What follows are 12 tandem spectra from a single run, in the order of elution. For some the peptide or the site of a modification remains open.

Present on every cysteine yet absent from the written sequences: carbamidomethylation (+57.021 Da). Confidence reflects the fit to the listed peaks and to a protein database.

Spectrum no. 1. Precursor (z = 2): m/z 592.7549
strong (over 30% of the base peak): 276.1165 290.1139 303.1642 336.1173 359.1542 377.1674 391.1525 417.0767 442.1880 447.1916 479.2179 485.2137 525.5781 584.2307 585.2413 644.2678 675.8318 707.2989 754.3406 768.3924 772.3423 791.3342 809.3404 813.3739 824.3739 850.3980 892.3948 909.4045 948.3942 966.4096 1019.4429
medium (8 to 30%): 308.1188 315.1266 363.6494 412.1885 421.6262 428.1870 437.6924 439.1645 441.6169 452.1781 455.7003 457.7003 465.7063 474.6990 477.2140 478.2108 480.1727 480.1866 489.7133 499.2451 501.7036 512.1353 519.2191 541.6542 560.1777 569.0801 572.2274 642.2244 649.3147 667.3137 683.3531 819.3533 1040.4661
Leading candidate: DGYGSNLTTGAE
Reliability: high
Competing matches: none close
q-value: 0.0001; Stretches of unproven order: D1-Y3, G4-S5, N6-L7, A11-E12
Peaks accounted for:
  276.1165 y3
  377.1674 y4
  478.2108 y5
  336.1173 b3
  480.1727 b5
  707.2989 b7
  909.4045 b9
  966.4096 b10
  359.1542 y4-H2O
  791.3342 b8-NH3
  948.3942 b10-H2O
  1019.4429 b11-H2O
  308.1188 a3
  452.1781 a5

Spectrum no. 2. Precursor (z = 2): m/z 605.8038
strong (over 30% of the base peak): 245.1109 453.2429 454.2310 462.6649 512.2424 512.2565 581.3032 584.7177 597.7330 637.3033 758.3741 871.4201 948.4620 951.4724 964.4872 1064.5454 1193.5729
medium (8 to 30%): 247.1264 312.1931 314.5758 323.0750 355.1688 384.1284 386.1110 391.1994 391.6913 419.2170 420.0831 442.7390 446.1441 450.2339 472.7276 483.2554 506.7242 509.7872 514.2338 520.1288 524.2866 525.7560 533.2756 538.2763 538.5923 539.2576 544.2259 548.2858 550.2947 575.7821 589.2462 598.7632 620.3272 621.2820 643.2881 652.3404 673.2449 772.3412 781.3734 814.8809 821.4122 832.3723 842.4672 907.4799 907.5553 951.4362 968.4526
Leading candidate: GPGQLPTGQAGVE
Reliability: very low
Competing matches: none close
Peaks accounted for:
  247.1264 y2
  758.3741 y8
  453.2429 b5
  550.2947 b6
  907.4799 b10
  964.4872 b11
  533.2756 b6-NH3

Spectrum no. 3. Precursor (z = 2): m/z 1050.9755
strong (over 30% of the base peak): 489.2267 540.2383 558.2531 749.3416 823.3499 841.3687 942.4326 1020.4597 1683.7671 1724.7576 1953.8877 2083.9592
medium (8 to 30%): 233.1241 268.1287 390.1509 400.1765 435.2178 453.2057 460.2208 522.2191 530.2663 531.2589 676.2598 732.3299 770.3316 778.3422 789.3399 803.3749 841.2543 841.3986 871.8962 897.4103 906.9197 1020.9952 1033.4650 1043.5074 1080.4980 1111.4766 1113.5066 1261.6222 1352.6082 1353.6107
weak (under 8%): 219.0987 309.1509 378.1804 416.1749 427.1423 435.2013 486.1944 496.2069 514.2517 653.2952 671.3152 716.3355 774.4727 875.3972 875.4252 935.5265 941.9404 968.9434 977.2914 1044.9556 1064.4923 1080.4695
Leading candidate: GSTGPASPDAPAASANPYAGAAAE
Reliability: fairly high
Competing matches: none close
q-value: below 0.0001; Stretches of unproven order: G1-P5, A6-S7, P8-D9, P11-A13, S14-N16, P17-Y18, G20-A22
Peaks accounted for:
  219.0987 y2
  489.2267 y6
  749.3416 y8
  400.1765 b5
  558.2531 b7
  770.3316 b9
  841.3687 b10
  1080.4980 b13
  1352.6082 b16
  1683.7671 b19
  1953.8877 b23
  453.2057 b6-H2O
  540.2383 b7-H2O
  823.3499 b10-H2O
  460.2208 PYAGA internal
  531.2589 PYAGAA internal
  1353.6107 b16 M+1

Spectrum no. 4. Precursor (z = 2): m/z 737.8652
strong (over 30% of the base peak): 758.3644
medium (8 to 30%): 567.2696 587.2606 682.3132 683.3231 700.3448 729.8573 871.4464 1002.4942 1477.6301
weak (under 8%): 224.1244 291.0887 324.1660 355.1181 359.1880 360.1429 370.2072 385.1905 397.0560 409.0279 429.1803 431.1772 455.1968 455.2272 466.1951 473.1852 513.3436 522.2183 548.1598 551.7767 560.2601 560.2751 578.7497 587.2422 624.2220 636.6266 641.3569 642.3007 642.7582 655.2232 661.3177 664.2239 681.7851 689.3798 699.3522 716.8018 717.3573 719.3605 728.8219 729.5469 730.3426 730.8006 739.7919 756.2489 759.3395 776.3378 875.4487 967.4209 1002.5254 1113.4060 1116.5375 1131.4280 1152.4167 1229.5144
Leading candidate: GTISNMIPAAEDAGK
Reliability: fairly high
Competing matches: none close
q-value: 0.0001; Stretches of unproven order: G1-S4, A9-K15
Peaks accounted for:
  661.3177 y7
  758.3644 y8
  871.4464 y9
  1002.4942 y10
  1116.5375 y11
  359.1880 b4
  717.3573 b7
  455.2272 b5-H2O
  587.2422 b6-NH3
  699.3522 b7-H2O
  700.3448 b7-NH3

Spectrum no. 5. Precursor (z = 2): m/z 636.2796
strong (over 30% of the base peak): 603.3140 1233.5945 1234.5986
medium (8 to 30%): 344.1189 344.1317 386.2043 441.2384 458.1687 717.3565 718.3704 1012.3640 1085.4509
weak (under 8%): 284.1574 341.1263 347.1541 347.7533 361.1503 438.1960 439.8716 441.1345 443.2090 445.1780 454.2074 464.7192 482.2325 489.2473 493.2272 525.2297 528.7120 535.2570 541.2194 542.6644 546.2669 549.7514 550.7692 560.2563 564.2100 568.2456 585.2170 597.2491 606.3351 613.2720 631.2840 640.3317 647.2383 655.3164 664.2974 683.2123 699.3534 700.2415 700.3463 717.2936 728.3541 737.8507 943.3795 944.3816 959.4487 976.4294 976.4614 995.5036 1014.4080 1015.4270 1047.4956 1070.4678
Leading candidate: SVAAGMNPMDLK and a potassium ion in place of a proton (+37.956 Da), position not fixed by the fragments
Reliability: low
Competing matches: none close
Peaks accounted for:
  943.3795 y8
  1014.4080 y9
  1085.4509 y10
  386.2043 b5
  631.2840 b7
  1012.3640 b10
  613.2720 b7-H2O

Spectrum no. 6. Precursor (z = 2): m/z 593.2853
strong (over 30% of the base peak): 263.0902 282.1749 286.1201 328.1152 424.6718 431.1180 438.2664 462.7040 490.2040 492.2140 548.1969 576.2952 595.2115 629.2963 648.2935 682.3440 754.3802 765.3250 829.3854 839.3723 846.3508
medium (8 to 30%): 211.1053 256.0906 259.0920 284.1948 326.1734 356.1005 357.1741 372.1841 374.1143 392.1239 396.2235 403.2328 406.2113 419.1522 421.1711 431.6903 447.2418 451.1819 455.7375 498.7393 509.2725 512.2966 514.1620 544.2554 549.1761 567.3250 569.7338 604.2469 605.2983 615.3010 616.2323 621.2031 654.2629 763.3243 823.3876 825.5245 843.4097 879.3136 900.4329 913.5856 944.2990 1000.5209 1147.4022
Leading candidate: GDIAPINIEDE
Reliability: medium
Competing matches: none close
Peaks accounted for:
  263.0902 y2
  392.1239 y3
  829.3854 y7
  900.4329 y8
  357.1741 b4
  567.3250 b6
  374.1143 y3-H2O

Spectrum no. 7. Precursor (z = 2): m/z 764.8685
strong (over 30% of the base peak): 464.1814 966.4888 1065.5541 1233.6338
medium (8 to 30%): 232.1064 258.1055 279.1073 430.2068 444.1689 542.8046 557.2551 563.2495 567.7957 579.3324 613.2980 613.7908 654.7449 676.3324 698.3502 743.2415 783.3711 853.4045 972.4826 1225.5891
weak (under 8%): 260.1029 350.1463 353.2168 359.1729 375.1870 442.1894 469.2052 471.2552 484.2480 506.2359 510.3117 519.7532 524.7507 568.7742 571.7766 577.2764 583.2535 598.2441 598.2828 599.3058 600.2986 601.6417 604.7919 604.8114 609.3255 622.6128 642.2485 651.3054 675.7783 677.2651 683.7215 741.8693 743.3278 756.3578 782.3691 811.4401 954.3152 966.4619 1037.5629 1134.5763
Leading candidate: LAGEDAPQALVCVAD
Reliability: fairly high
Competing matches: none close
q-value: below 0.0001; Stretches of unproven order: L1-A6, P7-Q8, V13-D15
Peaks accounted for:
  464.1814 y4
  563.2495 y5
  676.3324 y6
  972.4826 y9
  557.2551 b6
  782.3691 b8
  853.4045 b9
  966.4888 b10
  1065.5541 b11
  1225.5891 b12
  1037.5629 a11
  756.3578 precursor-NH3^2
  359.1729 VCV internal

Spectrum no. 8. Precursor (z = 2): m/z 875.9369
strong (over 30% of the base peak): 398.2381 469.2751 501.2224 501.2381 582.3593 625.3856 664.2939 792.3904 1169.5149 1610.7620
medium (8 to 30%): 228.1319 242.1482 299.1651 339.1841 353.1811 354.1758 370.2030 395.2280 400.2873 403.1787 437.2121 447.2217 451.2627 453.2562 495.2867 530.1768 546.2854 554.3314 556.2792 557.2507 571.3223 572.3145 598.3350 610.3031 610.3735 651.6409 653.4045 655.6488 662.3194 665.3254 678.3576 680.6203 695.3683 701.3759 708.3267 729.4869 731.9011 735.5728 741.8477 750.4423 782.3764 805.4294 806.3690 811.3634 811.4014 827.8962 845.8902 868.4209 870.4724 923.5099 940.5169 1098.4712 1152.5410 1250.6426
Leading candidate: VAVQAIADTAFYPDGGR
Reliability: medium
Competing matches: none close
Peaks accounted for:
  501.2381 y5
  664.2939 y6
  811.3634 y7
  1098.4712 y10
  1169.5149 y11
  398.2381 b4
  469.2751 b5
  582.3593 b6
  653.4045 b7
  940.5169 b10
  1250.6426 b12
  782.3764 y15-NH3^2
  451.2627 b5-H2O

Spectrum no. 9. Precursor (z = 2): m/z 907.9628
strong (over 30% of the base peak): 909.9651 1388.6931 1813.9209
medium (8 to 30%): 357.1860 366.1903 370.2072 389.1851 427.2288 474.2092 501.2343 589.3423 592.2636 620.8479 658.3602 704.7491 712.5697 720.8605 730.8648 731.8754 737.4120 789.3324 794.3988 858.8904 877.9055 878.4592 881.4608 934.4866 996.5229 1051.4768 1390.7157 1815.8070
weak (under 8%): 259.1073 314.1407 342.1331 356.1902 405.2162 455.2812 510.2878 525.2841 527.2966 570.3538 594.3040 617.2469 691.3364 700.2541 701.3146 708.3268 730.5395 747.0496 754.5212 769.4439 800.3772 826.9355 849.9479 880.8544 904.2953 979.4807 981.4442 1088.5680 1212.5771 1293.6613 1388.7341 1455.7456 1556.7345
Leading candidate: LNGAAPGGSGVGGAFNLMPK
Reliability: low
Competing matches: none close
Peaks accounted for:
  934.4866 y9
  1388.6931 y15
  794.3988 y18^2
  356.1902 b4
  427.2288 b5
  881.4608 b11
  708.3268 b9-NH3

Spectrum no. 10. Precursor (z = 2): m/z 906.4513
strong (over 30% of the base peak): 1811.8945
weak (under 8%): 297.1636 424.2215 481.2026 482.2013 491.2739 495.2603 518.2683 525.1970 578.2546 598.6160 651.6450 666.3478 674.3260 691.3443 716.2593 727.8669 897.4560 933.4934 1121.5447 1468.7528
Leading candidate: DLDHPIFQ(deam)VIDQQSR
Reliability: medium
Competing matches: none close
Peaks accounted for:
  518.2683 y4
  1121.5447 y9
  666.3478 y11^2
  1468.7528 y12
  481.2026 b4
  578.2546 b5
  691.3443 b6
  1811.8945 precursor

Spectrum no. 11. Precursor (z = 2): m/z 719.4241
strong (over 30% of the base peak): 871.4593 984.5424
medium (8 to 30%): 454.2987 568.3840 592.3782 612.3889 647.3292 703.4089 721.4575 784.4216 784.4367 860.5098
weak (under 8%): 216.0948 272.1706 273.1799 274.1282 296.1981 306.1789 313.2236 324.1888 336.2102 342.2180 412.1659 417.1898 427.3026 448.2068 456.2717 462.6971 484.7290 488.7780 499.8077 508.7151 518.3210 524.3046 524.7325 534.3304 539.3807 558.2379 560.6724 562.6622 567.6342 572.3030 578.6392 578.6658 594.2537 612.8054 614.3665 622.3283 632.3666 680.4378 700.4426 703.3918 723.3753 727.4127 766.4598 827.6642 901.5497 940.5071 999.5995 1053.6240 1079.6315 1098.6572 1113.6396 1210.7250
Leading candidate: LNLLISGDQVLPR
Reliability: high
Competing matches: none close
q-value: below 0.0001; Stretches of unproven order: L1-N2, Q9-L11, P12-R13
Peaks accounted for:
  272.1706 y2
  612.3889 y5
  727.4127 y6
  784.4367 y7
  871.4593 y8
  984.5424 y9
  1210.7250 y11
  454.2987 b4
  1079.6315 y10-H2O
  324.1888 b3-NH3
  313.2236 a3

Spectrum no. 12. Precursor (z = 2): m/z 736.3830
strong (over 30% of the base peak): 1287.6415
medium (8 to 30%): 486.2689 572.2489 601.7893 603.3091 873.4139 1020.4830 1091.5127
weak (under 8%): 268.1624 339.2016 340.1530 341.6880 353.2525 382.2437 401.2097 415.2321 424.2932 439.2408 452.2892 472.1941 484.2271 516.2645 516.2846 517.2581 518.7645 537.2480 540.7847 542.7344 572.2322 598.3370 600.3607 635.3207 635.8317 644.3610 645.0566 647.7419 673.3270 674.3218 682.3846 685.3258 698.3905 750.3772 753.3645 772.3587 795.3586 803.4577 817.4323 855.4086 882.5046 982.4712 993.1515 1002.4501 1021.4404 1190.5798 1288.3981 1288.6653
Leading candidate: ALPVAFTSLTMSPH
Reliability: high
Competing matches: none close
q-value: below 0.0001; Stretches of unproven order: A1-L2, T10-H14
Peaks accounted for:
  572.2489 y5
  685.3258 y6
  772.3587 y7
  873.4139 y8
  1020.4830 y9
  1091.5127 y10
  1190.5798 y11
  1287.6415 y12
  452.2892 b5
  855.4086 y8-H2O
  537.2480 y10-H2O^2
  635.3207 y12-H2O^2
  682.3846 b7-H2O
  882.5046 b9-H2O
  424.2932 a5
  415.2321 PVAF internal
  516.2846 PVAFT internal
  603.3091 PVAFTS internal

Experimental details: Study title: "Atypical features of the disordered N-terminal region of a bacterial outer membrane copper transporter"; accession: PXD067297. In terms of species, the sample is from Caulobacter vibrioides NA1000. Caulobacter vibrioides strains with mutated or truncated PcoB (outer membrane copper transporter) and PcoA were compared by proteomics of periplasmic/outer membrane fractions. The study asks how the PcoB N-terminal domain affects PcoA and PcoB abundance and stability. The sample: strain: NA1000; medium: PYE. For digestion, trypsin was used. Instrument for these spectra: timsTOF Pro.